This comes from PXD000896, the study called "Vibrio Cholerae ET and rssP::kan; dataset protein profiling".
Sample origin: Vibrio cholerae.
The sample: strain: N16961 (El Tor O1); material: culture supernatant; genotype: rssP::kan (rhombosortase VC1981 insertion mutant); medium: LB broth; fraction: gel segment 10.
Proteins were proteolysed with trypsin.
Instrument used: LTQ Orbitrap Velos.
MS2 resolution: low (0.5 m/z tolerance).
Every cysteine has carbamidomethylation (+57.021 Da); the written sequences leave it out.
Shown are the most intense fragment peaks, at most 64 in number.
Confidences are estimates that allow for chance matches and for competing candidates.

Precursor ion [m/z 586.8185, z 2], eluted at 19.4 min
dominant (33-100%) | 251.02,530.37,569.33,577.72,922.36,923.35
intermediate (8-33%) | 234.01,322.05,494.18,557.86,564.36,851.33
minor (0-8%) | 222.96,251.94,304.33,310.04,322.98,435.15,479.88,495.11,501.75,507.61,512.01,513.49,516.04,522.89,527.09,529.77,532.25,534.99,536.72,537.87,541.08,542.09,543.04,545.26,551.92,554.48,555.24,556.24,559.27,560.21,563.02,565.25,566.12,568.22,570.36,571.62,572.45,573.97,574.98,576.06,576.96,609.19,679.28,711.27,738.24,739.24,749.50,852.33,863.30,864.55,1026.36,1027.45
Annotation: 310.04 [y2], 494.18 [y4], 609.19 [y5], 738.24 [y6], 851.33 [y7], 922.36 [y8], 530.37 [y9^2], 251.02 [b2], 322.05 [b3], 435.15 [b4], 564.36 [b5], 679.28 [b6], 863.30 [b8], 1026.36 [b9], 234.01 [b2-NH3], 222.96 [a2], 577.72 [parent-H2O^2], 495.11 [y4 13C], 565.25 [b5 13C], 739.24 [y6 13C], 852.33 [y7 13C], 923.35 [y8 13C], 1027.45 [b9 13C]
Best match: LHALEDALYK
How sure: very strong, 99%
Mods: none | Calculated monoisotopic mass: 1171.6237 Da | Intensity explained: 61% | Observed mass: 1171.622 Da